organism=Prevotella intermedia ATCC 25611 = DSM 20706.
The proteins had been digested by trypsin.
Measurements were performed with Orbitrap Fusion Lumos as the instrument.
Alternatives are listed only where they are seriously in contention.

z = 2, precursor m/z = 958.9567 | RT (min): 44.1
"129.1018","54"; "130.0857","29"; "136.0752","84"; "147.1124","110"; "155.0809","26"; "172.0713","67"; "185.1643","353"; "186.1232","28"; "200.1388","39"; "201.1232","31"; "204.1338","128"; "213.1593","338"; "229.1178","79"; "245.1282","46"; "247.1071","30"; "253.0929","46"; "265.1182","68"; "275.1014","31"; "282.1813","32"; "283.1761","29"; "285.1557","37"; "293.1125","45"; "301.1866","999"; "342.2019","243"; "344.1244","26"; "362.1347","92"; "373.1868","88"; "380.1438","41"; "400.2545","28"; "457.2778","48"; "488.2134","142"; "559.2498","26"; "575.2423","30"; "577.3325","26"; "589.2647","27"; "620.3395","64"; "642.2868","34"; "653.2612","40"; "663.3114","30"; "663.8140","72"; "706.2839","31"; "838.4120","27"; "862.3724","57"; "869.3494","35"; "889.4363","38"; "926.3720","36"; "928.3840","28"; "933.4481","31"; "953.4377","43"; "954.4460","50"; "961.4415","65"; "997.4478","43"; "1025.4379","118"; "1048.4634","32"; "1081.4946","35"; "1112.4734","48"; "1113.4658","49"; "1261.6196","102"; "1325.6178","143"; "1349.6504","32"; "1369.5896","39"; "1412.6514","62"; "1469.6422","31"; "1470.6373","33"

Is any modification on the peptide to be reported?
Reportable modification: yes; oxidation on M11.

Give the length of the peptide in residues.
Length: 17 residues.

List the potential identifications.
{"LVEYSPFQDAM(+15.99)YGVPGK": "99%"}

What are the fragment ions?
y1	147.11
y2	204.13
y3	301.19
y4	400.25
y5	457.28
y6	620.34
y8	838.41
y9	953.44
y10	1081.49
y12	1325.62
y12++	663.31
y13	1412.65
b2	213.16
b3	342.20
y1-H2O	129.10
y1-NH3	130.09
y2-H2O	186.12
y3-H2O	283.18
y9-CH4SO	889.44
y12-CH4SO	1261.62
a2	185.16
PG internal	155.08
VE-CO internal	201.12
VE internal	229.12
PF internal	245.13
EY-CO internal	265.12
EY-H2O internal	275.10
EY internal	293.11
EYS-H2O internal	362.13
PFQ internal	373.19
EYS internal	380.14
PFQD internal	488.21
PFQDA internal	559.25
PFQDAM(+15.99) internal	706.28
imm. Y	136.08
y9 13C	954.45

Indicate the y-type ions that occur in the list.
y1, y2, y3, y4, y5, y6, y8, y9, y10, y12 and y13.

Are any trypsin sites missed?
No missed sites.

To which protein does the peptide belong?
Kinase (CTM50_11240, A0A2D3NFS9), residues 629 to 645; it is shared, with other genes numbering 12.

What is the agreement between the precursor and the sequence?
The calculated value is m/z 958.9586, and the resulting error is -2.0 ppm.